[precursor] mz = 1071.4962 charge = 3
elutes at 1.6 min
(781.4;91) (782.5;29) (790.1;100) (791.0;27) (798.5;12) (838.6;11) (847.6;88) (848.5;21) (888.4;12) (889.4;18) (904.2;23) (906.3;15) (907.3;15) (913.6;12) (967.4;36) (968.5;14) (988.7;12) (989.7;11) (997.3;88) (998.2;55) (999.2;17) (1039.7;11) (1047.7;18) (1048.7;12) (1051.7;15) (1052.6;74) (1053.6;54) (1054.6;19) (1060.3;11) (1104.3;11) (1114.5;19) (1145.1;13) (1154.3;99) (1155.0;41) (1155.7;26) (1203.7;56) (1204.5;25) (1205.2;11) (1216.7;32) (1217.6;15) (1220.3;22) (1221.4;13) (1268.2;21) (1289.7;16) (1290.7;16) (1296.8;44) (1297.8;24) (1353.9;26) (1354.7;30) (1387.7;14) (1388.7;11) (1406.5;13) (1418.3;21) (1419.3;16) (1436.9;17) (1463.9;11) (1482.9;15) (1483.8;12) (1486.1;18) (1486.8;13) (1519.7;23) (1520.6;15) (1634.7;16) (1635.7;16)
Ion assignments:
781.4 → y7
967.4 → y9
1114.5 → y10
790.1 → y14++
847.6 → y15++
904.2 → y16++
997.3 → y17++
1154.3 → y19++
1203.7 → y20++
1268.2 → y21++
1296.8 → y22++
1353.9 → y23++
1418.3 → y24++
1482.9 → y25++
906.3 → b8
1220.3 → b10
1406.5 → b11
1634.7 → b13
1216.7 → b20++
1519.7 → b12 or b26++
782.5 → y7 isotope
968.5 → y9 isotope
1221.4 → b10 isotope
1635.7 → b13 isotope
Sequence: FTEENGEVWQWIDPEHTFGEPPIADLR, probability 50%; or FTEENGEVWQWIDPEHTFGEPPLADLR, probability 50%
Leucine and isoleucine cannot be told apart here.

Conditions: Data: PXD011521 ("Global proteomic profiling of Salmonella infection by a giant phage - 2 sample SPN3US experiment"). Protease: trypsin. MS/MS acquired on LTQ Orbitrap Velos. Fragment m/z values are accurate only to about 0.5.